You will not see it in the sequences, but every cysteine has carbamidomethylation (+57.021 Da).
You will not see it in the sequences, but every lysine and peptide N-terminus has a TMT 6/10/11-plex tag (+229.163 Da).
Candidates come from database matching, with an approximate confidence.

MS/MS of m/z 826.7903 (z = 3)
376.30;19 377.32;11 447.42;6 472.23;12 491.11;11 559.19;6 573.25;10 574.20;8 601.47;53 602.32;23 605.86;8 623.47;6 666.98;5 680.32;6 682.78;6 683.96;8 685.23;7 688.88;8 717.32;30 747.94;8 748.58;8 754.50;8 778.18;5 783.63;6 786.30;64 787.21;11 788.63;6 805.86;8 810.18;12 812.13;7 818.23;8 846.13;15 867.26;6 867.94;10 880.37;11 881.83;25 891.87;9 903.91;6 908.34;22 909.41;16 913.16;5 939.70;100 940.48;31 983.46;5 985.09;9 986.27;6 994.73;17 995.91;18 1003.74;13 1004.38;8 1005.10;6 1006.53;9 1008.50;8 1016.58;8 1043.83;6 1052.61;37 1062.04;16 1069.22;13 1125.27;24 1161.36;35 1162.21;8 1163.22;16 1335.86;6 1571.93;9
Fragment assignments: none
Sequences that fit: unidentified

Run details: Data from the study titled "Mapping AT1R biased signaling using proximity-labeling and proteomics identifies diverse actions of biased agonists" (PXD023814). The material is from Homo sapiens. Experimental condition: material: cells (streptavidin-enriched proximity-labeled proteins); genotype: doxycycline-inducible AT1R-APEX overexpression; extract: biotin-streptavidin enrichment; method: TMT multiplexed labeling, Orbitrap. For digestion, trypsin was used. The experiment used CID for fragmentation. Fragments were measured at unit resolution, so match them within 0.5 m/z.